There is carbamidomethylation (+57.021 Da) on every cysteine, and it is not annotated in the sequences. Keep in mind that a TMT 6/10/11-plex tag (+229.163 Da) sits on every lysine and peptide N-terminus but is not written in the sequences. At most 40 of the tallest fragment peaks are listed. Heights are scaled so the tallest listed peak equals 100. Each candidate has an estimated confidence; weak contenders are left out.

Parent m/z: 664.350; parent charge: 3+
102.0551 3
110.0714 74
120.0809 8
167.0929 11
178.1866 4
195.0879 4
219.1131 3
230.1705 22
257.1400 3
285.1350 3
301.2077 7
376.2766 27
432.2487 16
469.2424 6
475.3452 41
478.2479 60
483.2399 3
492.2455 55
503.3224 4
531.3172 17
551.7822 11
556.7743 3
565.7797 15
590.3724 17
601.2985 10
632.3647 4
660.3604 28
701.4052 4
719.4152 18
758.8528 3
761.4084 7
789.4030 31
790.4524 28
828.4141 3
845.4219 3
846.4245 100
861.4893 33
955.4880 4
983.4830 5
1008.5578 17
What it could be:
- AMVEEGHFAAEDVK (0.99)
Calculated monoisotopic mass: 1990.0236 Da | Share of listed intensity explained: 88% | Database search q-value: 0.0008 | Organism: Homo sapiens | Peptide ends: one end was not made by the enzyme
Peak assignments:
| m/z | ion |
|---|---|
| 102.0551 | imm. E |
| 110.0714 | imm. H |
| 120.0809 | imm. F |
| 167.0929 | int GH-CO |
| 195.0879 | int GH |
| 219.1131 | int FA |
| 230.1705 | tag ion |
| 257.1400 | int HF-CO |
| 285.1350 | int HF |
| 301.2077 | b1 |
| 376.2766 | y1 |
| 432.2487 | b2 |
| 475.3452 | y2 |
| 483.2399 | b7-H2O++ |
| 492.2455 | b7++ |
| 503.3224 | a3 |
| 531.3172 | b3 |
| 556.7743 | b8-H2O++ |
| 565.7797 | b8++ |
| 590.3724 | y3 |
| 601.2985 | b9++ |
| 632.3647 | a4 |
| 660.3604 | b4 |
| 701.4052 | y4-H2O |
| 719.4152 | y4 |
| 758.8528 | b12++ |
| 761.4084 | a5 |
| 789.4030 | b5 |
| 790.4524 | y5 |
| 828.4141 | b6-H2O |
| 846.4245 | b6 |
| 861.4893 | y6 |
| 955.4880 | a7 |
| 983.4830 | b7 |
| 1008.5578 | y7 |

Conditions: The sample was obtained from Homo sapiens. The study examines how exposure to conventional glucose-based peritoneal dialysis fluid changes the proteome of peritoneal vascular endothelium. Omental arterioles were micro-dissected from biopsies of children on peritoneal dialysis and of age-matched controls with normal renal function, then compared by TMT multiplexed proteomics; a parallel in vitro endothelial cell model tested dialysis fluid with and without alanyl-glutamine. The digesting enzyme was trypsin. Spectra were acquired by HCD fragmentation; the instrument was Q Exactive.